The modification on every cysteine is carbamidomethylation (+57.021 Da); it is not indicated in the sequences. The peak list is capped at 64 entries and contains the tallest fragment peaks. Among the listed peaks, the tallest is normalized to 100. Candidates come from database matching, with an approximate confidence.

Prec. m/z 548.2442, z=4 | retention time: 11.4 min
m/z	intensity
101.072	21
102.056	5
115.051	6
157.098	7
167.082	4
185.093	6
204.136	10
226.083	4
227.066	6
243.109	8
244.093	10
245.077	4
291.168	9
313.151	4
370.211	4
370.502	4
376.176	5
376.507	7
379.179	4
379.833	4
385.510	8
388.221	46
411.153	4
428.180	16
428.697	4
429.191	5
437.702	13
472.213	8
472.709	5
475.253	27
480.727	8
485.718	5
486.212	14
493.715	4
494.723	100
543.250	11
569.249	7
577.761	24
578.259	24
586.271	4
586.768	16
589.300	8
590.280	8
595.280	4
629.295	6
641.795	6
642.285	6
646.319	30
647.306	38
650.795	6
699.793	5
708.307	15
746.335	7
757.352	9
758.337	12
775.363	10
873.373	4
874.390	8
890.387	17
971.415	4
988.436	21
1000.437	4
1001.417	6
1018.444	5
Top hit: GGQAHHGTQNPSQDQGN[+0.9840]SPSGK - very likely; else GGQAHHGTQNPSQDQ[+0.9840]GNSPSGK - long shot
These differ only in where the modification sits.
Mods: deamidation on N17 | Mass error: -0.2 ppm | Source protein: Semenogelin-2 (SEMG2, Q02383) | Residues: 132-153 | Taxon: Homo sapiens | Neutral mass: 2188.948 Da
Labelled peaks for the leading candidate:
* 101.072 = Imm-Q
* 115.051 = b2
* 157.098 = internal PS-CO
* 167.082 = internal PS-H2O
* 185.093 = internal PS
* 204.136 = y2
* 226.083 = b3-NH3
* 243.109 = b3
* 244.093 = internal QD
* 291.168 = y3
* 313.151 = internal PSQ
* 370.211 = y4-H2O
* 379.179 = y8-H2O++
* 388.221 = y4
* 428.180 = internal PSQD
* 428.697 = b9-H2O++
* 429.191 = b9-NH3++
* 437.702 = b9++
* 475.253 = y5
* 485.718 = b10-H2O++
* 486.212 = b10-NH3++
* 494.723 = b10++
* 543.250 = b11++
* 577.761 = b12-H2O++
* 578.259 = b12-NH3++
* 586.768 = b12++
* 590.280 = y6
* 629.295 = y7-H2O
* 641.795 = b13-H2O++
* 642.285 = b13-NH3++
* 647.306 = y7
* 650.795 = b13++
* 699.793 = b14-NH3++
* 708.307 = b14++
* 746.335 = b8
* 757.352 = y8-H2O
* 758.337 = y8-NH3
* 775.363 = y8
* 874.390 = b9
* 890.387 = y9
* 971.415 = b10-NH3
* 988.436 = b10
* 1000.437 = y10-H2O
* 1001.417 = y10-NH3
* 1018.444 = y10

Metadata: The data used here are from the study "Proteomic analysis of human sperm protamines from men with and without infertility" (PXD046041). organism=Homo sapiens. Recorded for this sample: material: sperm; extract: acid-extracted protamines, gel bands of protamine 1 and 2. Enzyme: trypsin. Source instrument: Orbitrap Fusion Lumos.